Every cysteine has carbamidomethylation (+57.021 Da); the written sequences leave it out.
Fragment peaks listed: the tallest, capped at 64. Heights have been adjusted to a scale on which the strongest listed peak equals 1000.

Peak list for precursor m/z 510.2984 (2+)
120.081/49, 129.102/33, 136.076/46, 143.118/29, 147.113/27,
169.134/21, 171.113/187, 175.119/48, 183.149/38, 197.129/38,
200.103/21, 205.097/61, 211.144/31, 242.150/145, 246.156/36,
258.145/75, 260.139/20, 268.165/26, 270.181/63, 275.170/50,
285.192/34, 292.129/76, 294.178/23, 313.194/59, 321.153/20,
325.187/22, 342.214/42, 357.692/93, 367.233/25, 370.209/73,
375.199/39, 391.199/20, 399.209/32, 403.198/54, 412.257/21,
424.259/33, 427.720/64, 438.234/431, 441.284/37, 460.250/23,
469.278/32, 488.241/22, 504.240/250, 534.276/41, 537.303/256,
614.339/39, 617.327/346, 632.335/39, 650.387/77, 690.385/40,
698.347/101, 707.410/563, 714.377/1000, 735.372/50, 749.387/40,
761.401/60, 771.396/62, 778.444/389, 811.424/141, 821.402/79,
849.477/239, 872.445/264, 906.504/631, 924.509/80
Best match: LGAAGLVYQK (confidence 0.99)
Modified residues: none
Molecular formula: C47H78N12O13
Calculated mass: 1018.5811 Da
Error: +1.1 ppm
Share of listed intensity explained: 49%
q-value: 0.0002
Source protein: GST N-terminal domain-containing protein (PPAR00522_LOCUS17437, A0A7S0VEM9)
Position in protein: 110-119
Interpreted peaks:
y1-H2O 129.102
imm Y 136.076
a2 143.118
y1 147.113
b2 171.113
int(GAA) 200.103
b3 242.150
y2-NH3 258.145
int(GLV) 270.181
y2 275.170
int(YQ) 292.129
a5 342.214
b5 370.209
int(VYQ) 391.199
y3 438.234
y4 537.303
y5 650.387
y6-NH3 690.385
y6 707.410
y7 778.444
y8 849.477
y9 906.504

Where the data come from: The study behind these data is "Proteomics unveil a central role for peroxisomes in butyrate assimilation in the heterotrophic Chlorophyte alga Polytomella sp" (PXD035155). Biological source: Polytomella sp. SAG 198.80. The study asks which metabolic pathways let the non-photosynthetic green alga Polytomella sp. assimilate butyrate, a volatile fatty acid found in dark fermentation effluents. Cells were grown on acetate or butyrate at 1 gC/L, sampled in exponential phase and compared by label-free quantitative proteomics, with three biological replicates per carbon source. Conditions of this sample: strain: SAG 198.80; material: cells; medium: HBP medium with butyrate (1 gC/L); time: exponential growth phase. Proteins were digested with trypsin. Acquisition was done on Q Exactive HF.